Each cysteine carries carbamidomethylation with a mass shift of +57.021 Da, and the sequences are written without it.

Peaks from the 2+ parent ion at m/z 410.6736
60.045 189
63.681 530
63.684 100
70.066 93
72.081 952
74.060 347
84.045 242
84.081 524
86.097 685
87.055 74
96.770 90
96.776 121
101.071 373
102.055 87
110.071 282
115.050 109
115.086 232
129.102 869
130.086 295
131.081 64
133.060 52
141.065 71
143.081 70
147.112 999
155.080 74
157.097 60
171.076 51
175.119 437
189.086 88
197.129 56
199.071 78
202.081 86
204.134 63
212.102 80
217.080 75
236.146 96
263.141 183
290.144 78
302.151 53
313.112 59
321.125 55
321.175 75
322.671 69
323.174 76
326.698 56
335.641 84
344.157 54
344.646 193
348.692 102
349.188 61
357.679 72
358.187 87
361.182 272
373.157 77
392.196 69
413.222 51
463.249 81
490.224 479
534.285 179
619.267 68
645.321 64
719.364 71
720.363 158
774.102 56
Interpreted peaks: 175.12 y_1 +R, 290.14 y_2 +D, 361.18 y_3 +A, 490.22 y_4 +E, 619.27 y_5 +E, 115.05 b_2 +GG, 202.08 b_3 +S, 344.16 y_3-17, 344.65 y_6-18(2+), 373.16 y_7-18(2+), 313.11 b_4-18, 87.06 a_2, 60.05 immonium S, 84.05 immonium E-18, 102.06 immonium E
Sequence: GGSEEADR (prob. 99%)
Elemental formula: C30H49N11O16; Error: -3.9 ppm; Share of listed intensity explained: 21%; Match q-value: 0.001; Observed mass: 819.333 Da; Order taken from the database: none

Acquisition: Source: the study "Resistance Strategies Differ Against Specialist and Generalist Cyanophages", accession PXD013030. Recorded for this sample: organism: Synechococcus; treatment: cyanophage infection. Proteins were subjected to digestion with trypsin. Instrument: Q Exactive (fragmentation by HCD).